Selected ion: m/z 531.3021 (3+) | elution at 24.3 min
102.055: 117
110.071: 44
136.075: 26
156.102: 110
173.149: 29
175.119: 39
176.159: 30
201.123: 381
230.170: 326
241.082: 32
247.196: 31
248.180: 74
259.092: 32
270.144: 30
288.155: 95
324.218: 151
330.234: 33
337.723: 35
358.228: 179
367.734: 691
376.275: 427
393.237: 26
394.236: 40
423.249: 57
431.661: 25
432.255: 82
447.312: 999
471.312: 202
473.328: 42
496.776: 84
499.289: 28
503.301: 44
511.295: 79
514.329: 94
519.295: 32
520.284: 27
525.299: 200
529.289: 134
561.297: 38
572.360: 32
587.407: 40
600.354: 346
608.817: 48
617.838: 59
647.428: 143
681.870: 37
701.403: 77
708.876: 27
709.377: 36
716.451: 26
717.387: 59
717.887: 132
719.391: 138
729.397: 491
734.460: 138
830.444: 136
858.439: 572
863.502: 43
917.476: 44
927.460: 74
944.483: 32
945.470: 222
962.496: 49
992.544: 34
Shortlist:
* [+229.1629]-QLEEESK[+72.0211]AK[+229.1629], fair, 70%
Neutral mass: 1590.884 Da
Explained peaks:
m/z 376.275: y1
m/z 447.312: y2
m/z 647.428: y3
m/z 324.218: y3 2+
m/z 734.460: y4
m/z 367.734: y4 2+
m/z 863.502: y5
m/z 432.255: y5 2+
m/z 992.544: y6
m/z 496.776: y6 2+
m/z 561.297: y7 2+
m/z 617.838: y8 2+
m/z 358.228: b1
m/z 471.312: b2
m/z 600.354: b3
m/z 729.397: b4
m/z 858.439: b5
m/z 945.470: b6
m/z 608.817: b8 2+
m/z 716.451: y4-H2O
m/z 423.249: y5-H2O 2+
m/z 927.460: b6-H2O
m/z 330.234: a1
m/z 572.360: a3
m/z 701.403: a4
m/z 830.444: a5
m/z 917.476: a6
m/z 525.299: parent-H2O 3+
m/z 241.082: int EE-H2O
m/z 259.092: int EE
m/z 270.144: int SK[+72.0211]-H2O
m/z 288.155: int SK[+72.0211]
m/z 102.055: E immonium
m/z 230.170: whole tag

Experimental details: Species sampled: Mus musculus. Experimental condition: strain: C57BL/6J; material: quadriceps muscle; extract: TiO2 phosphopeptide enrichment (acetyl-lysine flow-through); sex: female; mixed groups: young, aged, aged + Corylin, pooled reference. For digestion, trypsin was used. The peptides were measured on Orbitrap Fusion Lumos.